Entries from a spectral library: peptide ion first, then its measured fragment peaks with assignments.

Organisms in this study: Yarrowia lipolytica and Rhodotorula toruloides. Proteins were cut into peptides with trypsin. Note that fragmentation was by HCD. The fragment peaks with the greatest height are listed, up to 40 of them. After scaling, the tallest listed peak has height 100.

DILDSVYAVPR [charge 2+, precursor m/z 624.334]
120.080	20	?
175.118	11	y(1)
178.316	6	?
191.117	18	?
201.122	100	a(2)
219.112	35	?
228.133	19	?
229.117	57	b(2)
272.171	38	y(2)
316.149	6	internal LDS
342.201	12	b(3)
371.238	15	y(3)
397.208	7	?
442.276	22	y(4)
455.745	8	?
456.240	7	?
456.293	14	?
457.227	6	b(4)
457.295	16	?
526.249	7	b(5)-H2O
585.334	12	?
586.337	15	?
605.340	84	y(5)
700.364	15	?
701.364	35	?
704.409	25	y(6)
791.439	56	y(7)
799.432	8	?
800.433	33	?
887.425	7	?
906.466	94	y(8)
911.465	7	?
912.470	11	?
927.481	7	?
928.491	20	?
929.491	33	?
1001.541	7	y(9)-H2O
1019.549	76	y(9)
1027.560	9	?
1028.563	11	?
Probability: 99%